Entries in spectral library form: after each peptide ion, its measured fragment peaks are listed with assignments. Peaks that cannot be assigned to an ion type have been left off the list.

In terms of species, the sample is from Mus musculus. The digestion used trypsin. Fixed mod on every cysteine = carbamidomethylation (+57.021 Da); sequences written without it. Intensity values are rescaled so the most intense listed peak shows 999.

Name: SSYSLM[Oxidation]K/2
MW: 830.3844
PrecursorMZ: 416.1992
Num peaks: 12
129.102 999 y1-H2O
130.086 427 y1-NH3
136.076 936 imm. Y
147.076 521 a2
147.113 730 y1
175.071 266 b2
294.147 247 y2
407.234 190 y3
430.265 204 y4-CH4SO
494.263 375 y4
593.327 306 y5-CH4SO
657.326 284 y5
Est. probability: 99%

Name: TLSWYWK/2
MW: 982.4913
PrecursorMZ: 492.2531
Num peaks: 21
129.102 102 y1-H2O
130.086 68 y1-NH3
136.076 532 imm. Y
147.113 101 y1
159.091 104 imm. W
173.128 26 internal LS-CO
187.144 999 a2
201.123 28 internal LS
215.139 144 b2
246.124 42 internal SW-CO
274.118 175 internal SW
315.182 20 y2-H2O
316.164 29 y2-NH3
322.155 53 internal WY-CO
333.192 246 y2
350.149 63 internal WY
437.182 121 internal SWY
496.255 146 y3
623.264 21 internal SWYW
682.333 49 y4
769.364 306 y5
Est. probability: 99%

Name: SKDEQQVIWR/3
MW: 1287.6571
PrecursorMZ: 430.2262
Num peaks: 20
101.071 245 imm. Q
102.055 103 imm. E
158.092 67 y1-NH3
159.091 144 imm. W
175.119 513 y1
216.134 135 b2
245.076 63 internal DE
294.635 120 b5++
331.161 90 b3
344.170 166 y2-NH3
361.198 555 y2
442.193 66 b4-H2O
460.206 71 b4
474.282 999 y3
570.253 70 b5-H2O
571.240 69 b5-NH3
573.350 453 y4
588.260 110 b5
699.297 62 b6-NH3
701.405 127 y5
Est. probability: 99%